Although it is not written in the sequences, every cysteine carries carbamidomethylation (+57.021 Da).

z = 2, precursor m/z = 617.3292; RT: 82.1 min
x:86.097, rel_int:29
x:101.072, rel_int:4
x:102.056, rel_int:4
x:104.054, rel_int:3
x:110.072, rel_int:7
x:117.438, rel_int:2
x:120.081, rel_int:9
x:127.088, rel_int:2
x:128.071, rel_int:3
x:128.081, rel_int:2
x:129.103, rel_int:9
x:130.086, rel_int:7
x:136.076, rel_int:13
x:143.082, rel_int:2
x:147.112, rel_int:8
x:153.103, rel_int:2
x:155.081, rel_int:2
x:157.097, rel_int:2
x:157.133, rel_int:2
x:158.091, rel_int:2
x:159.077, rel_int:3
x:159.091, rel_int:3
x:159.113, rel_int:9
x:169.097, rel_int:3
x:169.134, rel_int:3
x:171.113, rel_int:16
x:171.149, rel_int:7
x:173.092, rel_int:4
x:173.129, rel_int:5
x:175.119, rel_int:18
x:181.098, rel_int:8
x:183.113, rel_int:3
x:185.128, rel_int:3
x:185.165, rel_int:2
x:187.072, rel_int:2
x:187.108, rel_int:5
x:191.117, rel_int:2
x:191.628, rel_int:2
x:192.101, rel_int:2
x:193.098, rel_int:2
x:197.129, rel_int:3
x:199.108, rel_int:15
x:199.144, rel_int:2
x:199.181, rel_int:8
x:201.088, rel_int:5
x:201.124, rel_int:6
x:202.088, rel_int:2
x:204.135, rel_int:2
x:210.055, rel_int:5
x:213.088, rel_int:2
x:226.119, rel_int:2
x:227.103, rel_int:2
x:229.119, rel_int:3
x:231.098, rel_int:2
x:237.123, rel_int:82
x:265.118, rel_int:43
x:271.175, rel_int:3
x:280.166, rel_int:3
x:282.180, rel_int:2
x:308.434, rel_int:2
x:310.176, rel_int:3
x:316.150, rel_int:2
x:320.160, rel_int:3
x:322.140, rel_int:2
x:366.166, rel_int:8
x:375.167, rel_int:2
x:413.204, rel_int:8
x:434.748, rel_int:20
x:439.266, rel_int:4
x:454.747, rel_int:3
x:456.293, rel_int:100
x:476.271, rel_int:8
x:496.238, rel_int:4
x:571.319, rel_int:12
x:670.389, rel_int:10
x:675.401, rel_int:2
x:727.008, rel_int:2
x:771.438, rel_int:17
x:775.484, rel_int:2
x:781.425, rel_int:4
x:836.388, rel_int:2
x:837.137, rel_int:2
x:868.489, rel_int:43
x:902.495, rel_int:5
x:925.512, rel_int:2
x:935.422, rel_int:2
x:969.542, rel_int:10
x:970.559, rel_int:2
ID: TYTPTVDPALR (prob. 99%)
PTMs: none
Bond coverage: 7 of 10
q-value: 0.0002
Source protein: DNA replication licensing factor MCM7 (mcm-7, O16297)
Organism: Caenorhabditis elegans
Peaks accounted for: 86.097 -> imm L/I | 136.076 -> imm Y | 157.133 -> int AL-CO | 158.091 -> y1-NH3 | 169.097 -> int PA | 171.113 -> int TP-CO | 173.129 -> int TV-CO | 175.119 -> y1 | 181.098 -> int TP-H2O | 183.113 -> int TV-H2O | 185.128 -> int AL | 199.108 -> int TP | 201.124 -> int TV | 213.088 -> int DP | 237.123 -> a2 | 265.118 -> b2 | 271.175 -> y2-NH3 | 282.180 -> int PAL | 316.150 -> int TVD | 366.166 -> b3 | 413.204 -> int PTVD | 434.748 -> y8(2+) | 439.266 -> y4-NH3 | 456.293 -> y4 | 476.271 -> y9-H2O(2+) | 571.319 -> y5 | 670.389 -> y6 | 771.438 -> y7 | 868.489 -> y8 | 969.542 -> y9

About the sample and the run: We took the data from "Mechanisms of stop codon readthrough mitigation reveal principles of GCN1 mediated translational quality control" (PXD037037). The study covers Caenorhabditis elegans and Homo sapiens. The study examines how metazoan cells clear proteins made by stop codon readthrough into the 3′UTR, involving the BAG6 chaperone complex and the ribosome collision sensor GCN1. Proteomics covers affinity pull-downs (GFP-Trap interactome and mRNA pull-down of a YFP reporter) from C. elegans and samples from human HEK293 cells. Cleavage enzyme: trypsin. The measurements used Q Exactive HF as the mass spectrometer and HCD for fragmentation.